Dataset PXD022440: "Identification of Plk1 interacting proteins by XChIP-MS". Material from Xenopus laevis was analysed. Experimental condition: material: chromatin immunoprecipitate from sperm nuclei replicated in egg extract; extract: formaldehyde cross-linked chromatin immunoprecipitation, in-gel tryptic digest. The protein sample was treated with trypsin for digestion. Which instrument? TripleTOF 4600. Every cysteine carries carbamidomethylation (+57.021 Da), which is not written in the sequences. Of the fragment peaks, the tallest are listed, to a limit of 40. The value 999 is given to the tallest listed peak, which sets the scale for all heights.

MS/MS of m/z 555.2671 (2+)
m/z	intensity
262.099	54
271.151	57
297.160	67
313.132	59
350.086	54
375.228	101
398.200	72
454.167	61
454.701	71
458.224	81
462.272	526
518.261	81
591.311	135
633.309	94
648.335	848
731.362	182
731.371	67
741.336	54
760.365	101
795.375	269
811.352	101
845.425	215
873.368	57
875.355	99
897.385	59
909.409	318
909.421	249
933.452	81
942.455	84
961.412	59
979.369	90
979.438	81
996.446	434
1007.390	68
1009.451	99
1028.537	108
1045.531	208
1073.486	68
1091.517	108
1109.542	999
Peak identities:
  375.228 y3+
  462.272 y4+
  591.311 y5+
  648.335 y6+
  795.375 y7+
  909.409 y8+
  996.446 y9+
  731.371 y7-CH4SO+
  297.160 b3-H2O+
Potential peptides:
1. LSNM(ox)GESSLR: very high, 99%
Elemental formula: C43H76N14O18S
Calculated monoisotopic mass: 1108.5183 Da
Precursor mass error: +1.2 ppm
Matched intensity: 42%
Backbone bonds with an ion: 7 of 9
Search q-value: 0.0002
Precursor neutral mass: 1108.520 Da